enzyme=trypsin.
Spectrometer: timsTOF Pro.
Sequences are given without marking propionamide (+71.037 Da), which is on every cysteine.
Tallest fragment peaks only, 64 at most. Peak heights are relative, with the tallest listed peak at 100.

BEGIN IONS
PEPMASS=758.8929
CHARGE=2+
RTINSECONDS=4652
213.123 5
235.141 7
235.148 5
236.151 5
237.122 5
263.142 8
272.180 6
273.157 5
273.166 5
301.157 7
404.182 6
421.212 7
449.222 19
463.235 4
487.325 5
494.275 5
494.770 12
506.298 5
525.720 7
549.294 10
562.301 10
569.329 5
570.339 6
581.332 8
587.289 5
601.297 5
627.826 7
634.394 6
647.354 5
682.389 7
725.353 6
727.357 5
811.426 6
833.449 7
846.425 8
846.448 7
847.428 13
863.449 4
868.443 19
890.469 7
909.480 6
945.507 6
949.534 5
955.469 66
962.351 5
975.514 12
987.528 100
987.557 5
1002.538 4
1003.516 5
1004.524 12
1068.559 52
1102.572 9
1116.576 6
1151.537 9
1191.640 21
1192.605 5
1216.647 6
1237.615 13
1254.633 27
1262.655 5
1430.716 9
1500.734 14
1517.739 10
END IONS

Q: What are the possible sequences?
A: YVWLSGETLSFSK
Est. probability: 99%
Runners-up: nothing close

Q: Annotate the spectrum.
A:
235.14,a2
263.14,b2
449.22,b3
562.30,b4
581.33,y5
627.83,y11^2
682.39,y6
811.43,y7
868.44,y8
955.47,y9
1068.56,y10
1237.62,y11-NH3
1254.63,y11